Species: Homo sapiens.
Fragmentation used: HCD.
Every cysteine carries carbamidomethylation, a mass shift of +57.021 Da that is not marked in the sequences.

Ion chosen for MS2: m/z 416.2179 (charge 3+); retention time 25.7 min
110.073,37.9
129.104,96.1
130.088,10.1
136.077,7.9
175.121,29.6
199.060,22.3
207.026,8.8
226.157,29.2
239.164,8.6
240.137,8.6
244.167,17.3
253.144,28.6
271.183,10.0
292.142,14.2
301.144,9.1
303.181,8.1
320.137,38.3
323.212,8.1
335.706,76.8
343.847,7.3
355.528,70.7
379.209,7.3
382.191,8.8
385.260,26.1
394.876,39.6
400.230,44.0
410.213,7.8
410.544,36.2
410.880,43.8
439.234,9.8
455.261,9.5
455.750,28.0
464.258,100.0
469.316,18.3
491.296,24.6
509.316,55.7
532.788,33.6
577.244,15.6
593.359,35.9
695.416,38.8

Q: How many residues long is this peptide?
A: A total of 10 residues.

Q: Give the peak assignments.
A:
ion	m/z
imm H	110.073
y1	175.121
y4 2+	271.183
a3	292.142
b3	320.137
y5 2+	335.706
y8 3+	355.528
y9 3+	379.209
y3	385.260
y6 2+	400.230
parent-H2O 3+	410.213
parent-NH3 3+	410.544
parent-NH3 3+ 13C	410.880
y7 2+	464.258
y8 2+	532.788
b5	577.244

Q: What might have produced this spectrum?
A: [Gln->pyro-Glu]-QAHQEERPIR
P(correct): 99%